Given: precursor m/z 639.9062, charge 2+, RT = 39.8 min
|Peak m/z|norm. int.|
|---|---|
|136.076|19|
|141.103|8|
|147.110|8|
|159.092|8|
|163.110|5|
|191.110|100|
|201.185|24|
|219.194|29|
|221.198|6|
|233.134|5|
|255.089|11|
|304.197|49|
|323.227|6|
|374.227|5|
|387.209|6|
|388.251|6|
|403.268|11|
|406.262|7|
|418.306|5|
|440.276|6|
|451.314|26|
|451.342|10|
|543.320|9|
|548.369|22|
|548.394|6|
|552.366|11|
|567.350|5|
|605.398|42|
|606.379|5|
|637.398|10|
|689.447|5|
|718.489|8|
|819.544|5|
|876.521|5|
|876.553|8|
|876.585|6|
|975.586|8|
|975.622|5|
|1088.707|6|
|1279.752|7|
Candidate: (+304.21)-TGPIGPK(+304.21) via the M+1 peak (probable); alternatively (+304.21)-VNVGGPK(+304.21) (outside chance)
Chemical formula: C44[13C]14H100N14[15N]2O15
Matched intensity: 20%
Cleavages seen: 5 of 6
Stretches of unproven order: G2-P3
What each peak is (first sequence): y1+ = 451.314, y2+ = 548.369, y3+ = 605.398, y4+ = 718.489, b1+ = 406.262

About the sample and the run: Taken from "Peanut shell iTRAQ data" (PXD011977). organism=Arachis hypogaea. Proteins were subjected to digestion with trypsin. What were the spectra measured on? TripleTOF 5600.